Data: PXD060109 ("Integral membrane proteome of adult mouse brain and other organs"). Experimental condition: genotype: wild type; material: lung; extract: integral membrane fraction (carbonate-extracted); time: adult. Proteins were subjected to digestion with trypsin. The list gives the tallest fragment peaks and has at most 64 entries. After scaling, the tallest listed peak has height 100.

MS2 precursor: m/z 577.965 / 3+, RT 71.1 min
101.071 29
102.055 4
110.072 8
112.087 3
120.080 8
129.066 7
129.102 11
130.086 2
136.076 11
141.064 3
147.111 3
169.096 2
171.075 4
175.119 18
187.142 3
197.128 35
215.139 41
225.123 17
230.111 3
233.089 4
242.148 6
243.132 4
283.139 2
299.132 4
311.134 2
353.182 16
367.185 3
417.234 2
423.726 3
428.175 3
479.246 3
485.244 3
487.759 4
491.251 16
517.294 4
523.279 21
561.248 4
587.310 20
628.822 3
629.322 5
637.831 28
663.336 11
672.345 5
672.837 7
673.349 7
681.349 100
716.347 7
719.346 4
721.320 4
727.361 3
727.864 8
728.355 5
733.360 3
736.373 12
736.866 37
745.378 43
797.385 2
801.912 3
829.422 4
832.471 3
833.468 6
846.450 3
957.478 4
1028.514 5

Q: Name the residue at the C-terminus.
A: The residue is arginine (R).

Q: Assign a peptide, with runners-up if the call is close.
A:
1. ELQSTQAQLSEWRR (almost certain)

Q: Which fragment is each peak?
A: 175.119: y1; 517.294: y3; 733.360: y5; 367.185: y5++; 846.450: y6; 423.726: y6++; 487.759: y7++; 523.279: y8++; 587.310: y9++; 637.831: y10++; 681.349: y11++; 745.378: y12++; 801.912: y13++; 243.132: b2; 629.322: y4-NH3; 716.347: y5-NH3; 829.422: y6-NH3; 957.478: y7-NH3; 479.246: y7-NH3++; 1028.514: y8-NH3; 628.822: y10-H2O++; 672.345: y11-H2O++; 672.837: y11-NH3++; 736.373: y12-H2O++; 736.866: y12-NH3++; 225.123: b2-H2O; 353.182: b3-H2O; 102.055: a1; 215.139: a2; 230.111: internal TQ; 242.148: internal LQ; 101.071: Q immonium; 112.087: R-NH3 immonium

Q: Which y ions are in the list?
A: y1, y3, y5, y6, y7, y8, y9, y10, y11, y12 and y13.